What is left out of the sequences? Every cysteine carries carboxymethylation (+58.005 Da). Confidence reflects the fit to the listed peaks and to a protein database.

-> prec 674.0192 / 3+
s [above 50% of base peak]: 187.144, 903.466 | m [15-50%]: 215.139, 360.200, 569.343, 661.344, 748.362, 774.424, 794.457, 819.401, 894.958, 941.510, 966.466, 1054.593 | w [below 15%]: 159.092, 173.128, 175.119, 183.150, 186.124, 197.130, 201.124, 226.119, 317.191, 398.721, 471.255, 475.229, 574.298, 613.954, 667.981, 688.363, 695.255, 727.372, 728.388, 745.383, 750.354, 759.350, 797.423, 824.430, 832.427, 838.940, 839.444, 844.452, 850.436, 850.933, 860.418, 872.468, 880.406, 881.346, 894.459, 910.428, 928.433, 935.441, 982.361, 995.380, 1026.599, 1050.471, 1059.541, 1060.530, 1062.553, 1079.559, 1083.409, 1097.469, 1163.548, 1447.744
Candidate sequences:
1) TIEELRAQIFASSVDNAR: secure
Mods: none | Formula: C86H142N26O30 | Explained intensity: 57% | Source protein: Keratin 18 (KRT18, A0A5G2RBD3) | Position in protein: 125-142 | Order not fixed by the main ion series: T1-I2, L5-Q8, N16-A17
What each peak is: {"y16++": 903.466, "a2": 187.144, "y7": 748.362, "y8": 819.401, "b8": 941.510, "y9": 966.466, "y14++": 774.424, "b2": 215.139, "b9": 1054.593, "y16-NH3++": 894.958, "y3": 360.200, "y4": 475.229, "y15++ isotope": 839.444, "y1": 175.119, "a9": 1026.599, "y16-H2O++": 894.459, "y15++": 838.940, "y5": 574.298, "b7-NH3++": 398.721, "y10": 1079.559, "b2-H2O": 197.130, "b8++": 471.255}

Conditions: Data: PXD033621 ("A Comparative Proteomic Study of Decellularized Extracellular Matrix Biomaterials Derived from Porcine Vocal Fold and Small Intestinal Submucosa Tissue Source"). The sample under study is from Sus scrofa. The sample: material: vocal fold; treatment: decellularized. Proteolysis was carried out with trypsin. Instrument | Orbitrap Fusion.